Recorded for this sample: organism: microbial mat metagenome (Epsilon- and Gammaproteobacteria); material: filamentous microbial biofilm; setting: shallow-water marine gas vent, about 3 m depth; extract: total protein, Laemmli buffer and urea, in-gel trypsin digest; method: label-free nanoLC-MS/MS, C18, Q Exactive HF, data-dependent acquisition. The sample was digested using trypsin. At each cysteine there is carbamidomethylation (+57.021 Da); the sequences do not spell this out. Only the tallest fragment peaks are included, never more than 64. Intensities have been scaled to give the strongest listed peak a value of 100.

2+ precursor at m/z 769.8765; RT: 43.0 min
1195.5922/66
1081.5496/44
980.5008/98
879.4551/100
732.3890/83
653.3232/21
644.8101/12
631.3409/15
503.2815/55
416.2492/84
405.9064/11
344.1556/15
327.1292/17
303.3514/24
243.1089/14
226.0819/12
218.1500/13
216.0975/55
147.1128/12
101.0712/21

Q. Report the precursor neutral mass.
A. By the relation M = (m/z − 1.00728) × 2, M is 1537.738 Da.

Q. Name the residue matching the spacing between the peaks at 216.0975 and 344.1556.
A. A gap of 128.0581 fits glutamine (Q), residue mass 128.0586.

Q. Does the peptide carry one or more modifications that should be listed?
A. No, nothing to report.

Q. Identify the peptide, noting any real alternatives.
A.
1. TNQNTTFTQSPTAK [very high]

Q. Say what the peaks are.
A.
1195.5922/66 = y11+
1081.5496/44 = y10+
980.5008/98 = y9+
879.4551/100 = y8+
732.3890/83 = y7+
653.3232/21 = y12-H2O++
644.8101/12 = ?
631.3409/15 = y6+
503.2815/55 = y5+
416.2492/84 = y4+
405.9064/11 = ?
344.1556/15 = b3+
327.1292/17 = b3-NH3+
303.3514/24 = ?
243.1089/14 = internal NQ
226.0819/12 = ?
218.1500/13 = y2+
216.0975/55 = b2+
147.1128/12 = y1+
101.0712/21 = immonium Q

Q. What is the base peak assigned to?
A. At m/z 879.4551 the ion is y8+, which denotes the last 8 residues (FTQSPTAK), charge 1+.